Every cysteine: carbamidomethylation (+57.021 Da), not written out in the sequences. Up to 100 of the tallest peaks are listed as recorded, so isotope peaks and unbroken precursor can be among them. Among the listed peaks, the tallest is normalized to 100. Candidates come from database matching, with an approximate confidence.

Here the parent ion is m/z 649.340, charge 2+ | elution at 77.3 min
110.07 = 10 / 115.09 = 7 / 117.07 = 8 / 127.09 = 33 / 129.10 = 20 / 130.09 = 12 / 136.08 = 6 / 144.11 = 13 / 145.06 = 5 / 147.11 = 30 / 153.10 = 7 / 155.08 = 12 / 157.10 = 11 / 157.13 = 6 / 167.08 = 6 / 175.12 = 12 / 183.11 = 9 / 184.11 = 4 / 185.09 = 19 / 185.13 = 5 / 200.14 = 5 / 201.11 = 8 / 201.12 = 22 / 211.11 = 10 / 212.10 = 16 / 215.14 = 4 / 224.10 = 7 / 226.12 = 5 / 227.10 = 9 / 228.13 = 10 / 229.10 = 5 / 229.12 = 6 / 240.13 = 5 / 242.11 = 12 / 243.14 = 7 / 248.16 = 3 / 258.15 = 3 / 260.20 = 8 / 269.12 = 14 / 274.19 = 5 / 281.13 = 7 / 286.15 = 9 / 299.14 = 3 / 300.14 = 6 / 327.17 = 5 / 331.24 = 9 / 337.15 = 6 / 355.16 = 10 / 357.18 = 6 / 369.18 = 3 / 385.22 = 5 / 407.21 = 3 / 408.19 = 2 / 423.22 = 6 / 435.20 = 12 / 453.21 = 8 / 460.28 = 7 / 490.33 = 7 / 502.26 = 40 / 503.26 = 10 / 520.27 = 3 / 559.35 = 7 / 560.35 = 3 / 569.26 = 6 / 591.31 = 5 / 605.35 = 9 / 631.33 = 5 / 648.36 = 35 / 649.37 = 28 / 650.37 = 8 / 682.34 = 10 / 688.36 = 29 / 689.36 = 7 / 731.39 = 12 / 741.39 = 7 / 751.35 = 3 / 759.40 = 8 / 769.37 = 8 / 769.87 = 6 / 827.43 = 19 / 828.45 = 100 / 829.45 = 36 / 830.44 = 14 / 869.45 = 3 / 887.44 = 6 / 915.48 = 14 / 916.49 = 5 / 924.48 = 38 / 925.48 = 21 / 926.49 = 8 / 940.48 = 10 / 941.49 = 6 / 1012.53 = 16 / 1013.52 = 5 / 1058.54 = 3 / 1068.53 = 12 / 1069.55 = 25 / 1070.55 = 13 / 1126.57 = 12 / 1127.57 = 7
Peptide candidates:
- (+43.01)-KGGPSPGDVEAIK: very strong
PTMs: carbamylation on the N-terminus
Monoisotopic mass: 1296.6674 Da
Matched intensity: 38%
Protein: U2 small nuclear ribonucleoprotein A' (SNRPA1, P09661)
Residues the ladder does not order: G7-D8
Fragment annotation:
* 129.10 = y1-H2O
* 130.09 = y1-NH3
* 144.11 = a1
* 147.11 = y1
* 212.10 = b2-NH3
* 224.10 = internal-GPS-H2O
* 242.11 = internal-GPS
* 260.20 = y2
* 269.12 = b3-NH3
* 286.15 = b3
* 299.14 = internal-GGPS
* 331.24 = y3
* 369.18 = internal-PGDV
* 453.21 = b5-NH3
* 460.28 = y4
* 559.35 = y5
* 560.35 = y5 13C
* 569.26 = internal-PGDVEA
* 731.39 = y7
* 828.45 = y8
* 829.45 = y8 13C
* 915.48 = y9
* 916.49 = y9 13C
* 1012.53 = y10
* 1069.55 = y11
* 1070.55 = y11 13C
* 1126.57 = y12
* 1127.57 = y12 13C

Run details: organism=Homo sapiens. Recorded for this sample: strain: HEK293T; material: cells; method: Q Exactive, data-dependent MS/MS. Peptides were generated by digestion with trypsin. Fragmentation by HCD.